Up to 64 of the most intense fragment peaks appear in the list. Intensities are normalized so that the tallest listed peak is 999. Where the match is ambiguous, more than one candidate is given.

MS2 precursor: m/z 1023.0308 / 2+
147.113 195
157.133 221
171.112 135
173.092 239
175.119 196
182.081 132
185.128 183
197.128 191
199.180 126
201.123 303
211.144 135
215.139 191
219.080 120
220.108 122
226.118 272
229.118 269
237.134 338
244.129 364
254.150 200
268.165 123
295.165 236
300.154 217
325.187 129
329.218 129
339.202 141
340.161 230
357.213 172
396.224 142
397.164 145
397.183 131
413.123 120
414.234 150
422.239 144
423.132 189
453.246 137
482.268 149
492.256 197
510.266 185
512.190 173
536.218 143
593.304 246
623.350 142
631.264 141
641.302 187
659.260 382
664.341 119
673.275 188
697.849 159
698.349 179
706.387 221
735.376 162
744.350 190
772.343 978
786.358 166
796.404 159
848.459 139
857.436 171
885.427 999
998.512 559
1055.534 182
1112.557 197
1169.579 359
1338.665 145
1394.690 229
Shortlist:
1. VHC[Carbamidomethyl]DFLILGGGPAGLTAAIY	0.99
Theoretical neutral mass: 2044.0452 Da
Precursor mass error: +0.9 ppm
Share of listed intensity explained: 51%
Cleavages seen: 13 of 19
Protein: Thioredoxin reductase (Cthe_1946, A3DGT5)
Measured neutral mass: 2044.047 Da
Termini: one end was not made by the enzyme
Residues whose order the peaks leave open: V1-H2, P12-G14, L15-A18
Ions assigned: 182.081 [y1]; 226.118 [internal GPA]; 237.134 [b2]; 244.129 [internal TAA]; 295.165 [y2]; 339.202 [internal PAGL]; 357.213 [internal LTAA]; 397.164 [b3]; 413.123 [internal HC[Carbamidomethyl]D]; 423.132 [internal C[Carbamidomethyl]DF]; 512.190 [b4]; 536.218 [internal C[Carbamidomethyl]DFL]; 631.264 [a5]; 659.260 [b5]; 697.849 [b14++]; 698.349 [b14++ isotope]; 744.350 [a6]; 772.343 [b6]; 857.436 [a7]; 885.427 [b7]; 998.512 [b8]; 1055.534 [b9]; 1112.557 [b10]; 1169.579 [b11]; 1394.690 [b14]

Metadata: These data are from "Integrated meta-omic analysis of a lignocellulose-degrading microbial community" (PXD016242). Recorded for this sample: organism: SEM1b microbial consortium (Ruminiclostridium thermocellum, Coprothermobacter proteolyticus, Methanothermobacter thermautotrophicus and others); material: cells from culture; medium: spruce cellulose medium; time: 18 h. For digestion, trypsin was used. Fragment spectra were generated by HCD and measured on Q Exactive.